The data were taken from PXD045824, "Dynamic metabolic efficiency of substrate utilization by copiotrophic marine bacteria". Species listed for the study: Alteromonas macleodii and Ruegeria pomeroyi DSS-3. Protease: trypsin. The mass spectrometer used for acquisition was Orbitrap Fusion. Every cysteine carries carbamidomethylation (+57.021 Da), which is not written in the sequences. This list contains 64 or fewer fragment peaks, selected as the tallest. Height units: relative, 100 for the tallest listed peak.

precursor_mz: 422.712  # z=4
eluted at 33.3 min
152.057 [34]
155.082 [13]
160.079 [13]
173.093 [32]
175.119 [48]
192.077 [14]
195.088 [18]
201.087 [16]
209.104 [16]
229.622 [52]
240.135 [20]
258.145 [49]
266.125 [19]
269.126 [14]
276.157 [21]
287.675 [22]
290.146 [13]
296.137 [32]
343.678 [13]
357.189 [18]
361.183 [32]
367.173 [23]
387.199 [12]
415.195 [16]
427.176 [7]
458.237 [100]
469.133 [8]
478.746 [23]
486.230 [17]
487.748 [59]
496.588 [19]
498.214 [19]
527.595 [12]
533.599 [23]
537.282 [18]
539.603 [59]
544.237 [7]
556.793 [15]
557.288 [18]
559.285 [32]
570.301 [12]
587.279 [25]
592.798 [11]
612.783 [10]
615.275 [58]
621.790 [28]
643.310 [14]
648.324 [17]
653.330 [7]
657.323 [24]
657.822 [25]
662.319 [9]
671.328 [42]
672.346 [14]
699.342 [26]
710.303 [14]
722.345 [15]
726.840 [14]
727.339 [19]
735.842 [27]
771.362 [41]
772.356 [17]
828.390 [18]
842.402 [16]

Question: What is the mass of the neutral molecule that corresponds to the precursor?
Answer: 1686.819 Da, from (m/z − 1.00728) × 4.

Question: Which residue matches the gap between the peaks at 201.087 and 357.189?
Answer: The separation is 156.102, consistent with arginine (R) at residue mass 156.101.

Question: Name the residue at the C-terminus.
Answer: Lysine, written K.

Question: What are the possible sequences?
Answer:
- AEREEVENREAVEK (99%)

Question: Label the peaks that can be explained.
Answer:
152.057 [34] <n/a>
155.082 [13] <n/a>
160.079 [13] <n/a>
173.093 [32] <a2>
175.119 [48] <n/a>
192.077 [14] <n/a>
195.088 [18] <n/a>
201.087 [16] <b2>
209.104 [16] <n/a>
229.622 [52] <n/a>
240.135 [20] <n/a>
258.145 [49] <y2-H2O>
266.125 [19] <n/a>
269.126 [14] <n/a>
276.157 [21] <y2>
287.675 [22] <n/a>
290.146 [13] <n/a>
296.137 [32] <n/a>
343.678 [13] <n/a>
357.189 [18] <b3>
361.183 [32] <n/a>
367.173 [23] <n/a>
387.199 [12] <n/a>
415.195 [16] <int(ERE)>
427.176 [7] <n/a>
458.237 [100] <n/a>
469.133 [8] <n/a>
478.746 [23] <y8-H2O(2+)>
486.230 [17] <b4>
487.748 [59] <y8(2+)>
496.588 [19] <y12(3+)>
498.214 [19] <n/a>
527.595 [12] <n/a>
533.599 [23] <n/a>
537.282 [18] <y9(2+)>
539.603 [59] <y13(3+)>
544.237 [7] <int(EREE)>
556.793 [15] <n/a>
557.288 [18] <y5-H2O>
559.285 [32] <n/a>
570.301 [12] <n/a>
587.279 [25] <a5>
592.798 [11] <y10-H2O(2+)>
612.783 [10] <b10-H2O(2+)>
615.275 [58] <b5>
621.790 [28] <b10(2+)>
643.310 [14] <n/a>
648.324 [17] <n/a>
653.330 [7] <n/a>
657.323 [24] <y11-H2O(2+)>
657.822 [25] <y11-H2O(2+) isotope>
662.319 [9] <n/a>
671.328 [42] <n/a>
672.346 [14] <n/a>
699.342 [26] <n/a>
710.303 [14] <n/a>
722.345 [15] <n/a>
726.840 [14] <n/a>
727.339 [19] <n/a>
735.842 [27] <n/a>
771.362 [41] <b13(2+)>
772.356 [17] <n/a>
828.390 [18] <n/a>
842.402 [16] <n/a>
Probable second peptide in the scan: MTGHAPDTPADR (3+, m/z 423.53): y1 175.119, y2 290.146, y3 361.183, b4 427.176, y4 458.237, b5 498.214, y5 559.285, y8 842.402